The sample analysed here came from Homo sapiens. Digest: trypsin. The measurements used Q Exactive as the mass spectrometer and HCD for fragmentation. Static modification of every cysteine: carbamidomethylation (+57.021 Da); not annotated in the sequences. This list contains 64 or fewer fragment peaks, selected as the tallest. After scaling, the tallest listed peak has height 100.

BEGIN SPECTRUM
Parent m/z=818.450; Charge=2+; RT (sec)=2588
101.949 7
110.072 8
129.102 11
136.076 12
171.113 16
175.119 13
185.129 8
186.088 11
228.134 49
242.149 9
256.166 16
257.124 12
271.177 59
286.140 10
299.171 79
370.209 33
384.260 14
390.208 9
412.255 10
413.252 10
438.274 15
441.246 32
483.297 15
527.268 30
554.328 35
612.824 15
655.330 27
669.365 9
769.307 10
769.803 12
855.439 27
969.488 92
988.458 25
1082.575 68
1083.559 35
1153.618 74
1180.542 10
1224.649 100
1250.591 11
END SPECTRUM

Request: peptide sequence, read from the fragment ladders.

The uncharged mass of the precursor at m/z 818.450 (2+) is 1634.885 Da.

For the y series, read from the C-terminus and start from water plus a proton (19.018):
y1 175.119: +156.101 = R
y3 390.208: +215.089 = a gap, perhaps N + T, or Q + S
y4 527.268: +137.060 = H
y5 655.330: +128.062 = Q
y7 855.439: +200.109 = a gap, perhaps L/I + S, or T + V
y8 969.488: +114.049 = N
y9 1082.575: +113.087 = L/I
y10 1153.618: +71.043 = A
y11 1224.649: +71.031 = A
Between the last y ion and the whole peptide (MH+): 411.24 = a gap, left open

In the b series, reading runs from the N-terminus and begins at a proton (1.007):
b2 171.113: +170.106 = a gap, perhaps A + V, or G + L/I
b3 228.134: +57.021 = G
b4 299.171: +71.037 = A
b5 412.255: +113.084 = L/I
b6 483.297: +71.042 = A
b7 554.328: +71.031 = A

Sequence with mass gaps: {170.106}GALAALN{200.109}QH{215.089}R. Read L as L or I.

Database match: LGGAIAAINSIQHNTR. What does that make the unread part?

- LG: calculated 170.106, observed 170.106
- SI: calculated 200.116, observed 200.109
- NT: calculated 215.091, observed 215.089
Calculated mass 1634.885 Da; observed 1634.885 Da.

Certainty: 99%
Fragment assignments: 1224.649 y11; 969.488 y8; 299.171 b4; 1153.618 y10; 1082.575 y9; 271.177 a4; 228.134 b3; 554.328 b7; 370.209 int. AAIN; 527.268 y4; 855.439 y7; 655.330 y5; 256.166 int. AIA; 171.113 b2; 483.297 b6; 612.824 y11 2+; 384.260 a5; 175.119 y1; 186.088 int. GGA; 412.255 b5; 242.149 int. IQ; 669.365 y12 2+; 390.208 y3; 110.072 Imm-H; 185.129 int. AI